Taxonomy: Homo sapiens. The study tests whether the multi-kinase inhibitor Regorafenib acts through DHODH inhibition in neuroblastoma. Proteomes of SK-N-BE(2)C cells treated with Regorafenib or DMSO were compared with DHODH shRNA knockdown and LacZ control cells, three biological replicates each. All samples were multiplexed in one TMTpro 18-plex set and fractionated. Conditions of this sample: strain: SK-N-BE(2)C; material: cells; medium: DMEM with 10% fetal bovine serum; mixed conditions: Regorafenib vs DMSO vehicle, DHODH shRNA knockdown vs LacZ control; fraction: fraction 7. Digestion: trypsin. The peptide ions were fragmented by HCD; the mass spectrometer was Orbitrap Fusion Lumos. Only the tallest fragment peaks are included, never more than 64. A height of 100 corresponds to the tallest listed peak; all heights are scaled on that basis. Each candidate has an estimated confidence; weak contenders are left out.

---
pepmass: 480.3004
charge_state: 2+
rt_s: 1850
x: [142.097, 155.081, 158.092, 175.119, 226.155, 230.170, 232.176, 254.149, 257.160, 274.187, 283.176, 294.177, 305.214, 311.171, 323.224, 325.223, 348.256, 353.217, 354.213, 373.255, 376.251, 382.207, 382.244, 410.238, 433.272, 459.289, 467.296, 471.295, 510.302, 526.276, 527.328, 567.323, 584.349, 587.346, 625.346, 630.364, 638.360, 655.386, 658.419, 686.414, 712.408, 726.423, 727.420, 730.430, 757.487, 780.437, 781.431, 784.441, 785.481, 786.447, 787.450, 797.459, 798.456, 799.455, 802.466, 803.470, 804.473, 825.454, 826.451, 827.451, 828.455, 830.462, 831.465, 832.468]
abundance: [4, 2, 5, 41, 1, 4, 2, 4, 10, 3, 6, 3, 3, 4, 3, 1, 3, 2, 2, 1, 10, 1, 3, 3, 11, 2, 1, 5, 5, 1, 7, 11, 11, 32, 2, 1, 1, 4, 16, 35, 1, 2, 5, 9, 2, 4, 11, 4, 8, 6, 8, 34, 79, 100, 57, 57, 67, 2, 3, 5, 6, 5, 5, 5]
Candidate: (+304.21)-AGPGVVR
Estimated probability: 98%
Modified residues: a TMTpro tag on the N-terminus
Precursor error: -2.3 ppm
Matched intensity: 30%
Bonds covered: 5 of 6
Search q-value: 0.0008
Measured neutral mass: 958.586 Da
Residues the ladder does not order: P3-G4
Fragment ions: 158.09 [y1-NH3]; 175.12 [y1]; 254.15 [PGV internal]; 257.16 [y2-NH3]; 274.19 [y2]; 305.21 [whole tag]; 311.17 [GPGV internal]; 348.26 [a1]; 353.22 [PGVV internal]; 373.26 [y3]; 376.25 [b1]; 433.27 [b2]; 471.30 [p-H2O^2]; 510.30 [y5-NH3]; 527.33 [y5]; 567.32 [y6-NH3]; 584.35 [y6]; 587.35 [b4]; 658.42 [a5]; 686.41 [b5]; 757.49 [a6]; 785.48 [b6]